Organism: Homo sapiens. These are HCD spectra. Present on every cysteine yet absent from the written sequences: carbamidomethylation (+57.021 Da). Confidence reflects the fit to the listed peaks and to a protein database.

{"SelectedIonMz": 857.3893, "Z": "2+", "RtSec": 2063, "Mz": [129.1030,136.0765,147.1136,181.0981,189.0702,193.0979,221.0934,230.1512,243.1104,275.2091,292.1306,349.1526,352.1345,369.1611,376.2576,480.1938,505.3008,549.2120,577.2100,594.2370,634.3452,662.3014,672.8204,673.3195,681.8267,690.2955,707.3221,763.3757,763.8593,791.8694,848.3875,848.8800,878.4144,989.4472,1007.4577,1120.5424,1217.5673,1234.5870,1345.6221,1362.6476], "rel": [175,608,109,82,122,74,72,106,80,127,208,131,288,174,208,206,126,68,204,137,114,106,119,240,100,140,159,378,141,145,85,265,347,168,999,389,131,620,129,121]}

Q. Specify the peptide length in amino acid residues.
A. Its length is 14 residues.

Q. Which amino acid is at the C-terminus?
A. Lysine [K].

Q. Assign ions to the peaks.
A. 147.1136 (y(1) +K); 275.2091 (y(2) +K); 376.2576 (y(3) +T); 505.3008 (y(4) +E); 634.3452 (y(5) +E); 878.4144 (y(7) +DE); 1007.4577 (y(8) +E); 1120.5424 (y(9) +I); 1234.5870 (y(10) +N); 1362.6476 (y(11) +Q); 681.8267 (y(11)^2); 791.8694 (y(13)^2 +GY); 189.0702 (b(2) +MG); 352.1345 (b(3) +Y); 480.1938 (b(4) +Q); 594.2370 (b(5) +N); 707.3221 (b(6) +I); 129.1030 (y(1)-H2O); 989.4472 (y(8)-H2O); 1217.5673 (y(10)-NH3); 1345.6221 (y(11)-NH3); 672.8204 (y(11)-H2O^2); 673.3195 (y(11)-NH3^2); 577.2100 (b(5)-NH3); 690.2955 (b(6)-NH3); 848.3875 (parent-H2O^2); 848.8800 (parent-NH3^2); 193.0979 (internal GY-CO); 221.0934 (internal GY); 230.1512 (internal TK); 243.1104 (internal QN); 292.1306 (internal YQ); 349.1526 (internal GYQ); 136.0765 (imm(Y))

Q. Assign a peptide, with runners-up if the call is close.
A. MGYQNIEDEEETKK (confidence 99%)